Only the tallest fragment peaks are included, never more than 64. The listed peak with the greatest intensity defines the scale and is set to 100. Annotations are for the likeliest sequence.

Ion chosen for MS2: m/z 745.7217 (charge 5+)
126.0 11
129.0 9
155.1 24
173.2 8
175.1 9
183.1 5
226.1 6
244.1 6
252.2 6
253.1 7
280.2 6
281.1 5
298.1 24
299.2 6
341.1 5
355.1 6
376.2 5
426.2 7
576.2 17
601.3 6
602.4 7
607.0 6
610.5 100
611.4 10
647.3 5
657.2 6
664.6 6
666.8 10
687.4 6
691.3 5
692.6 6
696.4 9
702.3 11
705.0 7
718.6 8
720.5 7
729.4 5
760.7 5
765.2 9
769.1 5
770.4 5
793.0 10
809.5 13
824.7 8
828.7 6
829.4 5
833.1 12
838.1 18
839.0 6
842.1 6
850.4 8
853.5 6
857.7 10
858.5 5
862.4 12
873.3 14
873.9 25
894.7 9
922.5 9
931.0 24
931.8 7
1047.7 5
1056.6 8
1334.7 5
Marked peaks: 175.1 [y1]; 183.1 [b2-H3PO4]; 298.1 [b3-H3PO4]; 355.1 [b4-H3PO4]; 376.2 [y4]; 426.2 [b5-H3PO4]; 576.2 [y6]; 610.5 [y11^2+]; 666.8 [y19^3+]; 691.3 [y7]; 696.4 [y13^2+]; 702.3 [b7-H3PO4]; 765.2 [b23-H3PO4^3+]; 809.5 [y15^2+]; 838.1 [y16^2+]; 862.4 [y25^3+]; 873.9 [y17^2+]; 894.7 [y26^3+]; 931.0 [y18^2+ or b26^3+]; 1056.6 [y20^2+]; 1334.7 [y12]
Peptide call: S(ph)LDGAEFSRPASVSENHDAGPEGDKREDDAESGGR (70%); SLDGAEFS(ph)RPASVSENHDAGPEGDKREDDAESGGR (10%); SLDGAEFSRPAS(ph)VSENHDAGPEGDKREDDAESGGR (10%); SLDGAEFSRPASVS(ph)ENHDAGPEGDKREDDAESGGR (5%)
Localization is not certain.
Protein: Band 4.1-like protein 1 (Epb41l1, Q9Z2H5)
Species: Mus musculus

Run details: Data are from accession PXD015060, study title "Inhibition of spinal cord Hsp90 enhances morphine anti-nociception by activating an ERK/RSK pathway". Sample species: Mus musculus. Recorded for this sample: material: spinal cord lysate; extract: SDS-PAGE gel slice, in-gel trypsin digest. Data acquired on Orbitrap Fusion Lumos. Fragment tolerance: 0.5 m/z.